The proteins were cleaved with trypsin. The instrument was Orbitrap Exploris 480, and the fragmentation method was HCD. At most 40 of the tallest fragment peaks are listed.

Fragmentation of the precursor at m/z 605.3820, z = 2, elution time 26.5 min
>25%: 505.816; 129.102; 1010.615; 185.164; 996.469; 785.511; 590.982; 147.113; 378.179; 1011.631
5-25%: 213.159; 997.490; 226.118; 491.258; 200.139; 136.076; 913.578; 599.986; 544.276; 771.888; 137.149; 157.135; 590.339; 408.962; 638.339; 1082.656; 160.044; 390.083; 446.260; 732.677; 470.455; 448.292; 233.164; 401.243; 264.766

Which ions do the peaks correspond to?
147.113 is y1, 446.260 is y4, 785.511 is y7, 913.578 is y8, 1010.615 is y9, 505.816 is y9++, 200.139 is b2, 129.102 is y1-H2O

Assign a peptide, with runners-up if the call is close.
1. KAPQLILDAIK: 0.99

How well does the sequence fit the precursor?
We calculate m/z 605.3819, so the error is +0.2 ppm.

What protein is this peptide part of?
Aspartate aminotransferase (CPZ25_001700, A0A4P9C666), residues 401 to 411.

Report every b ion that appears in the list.
b2.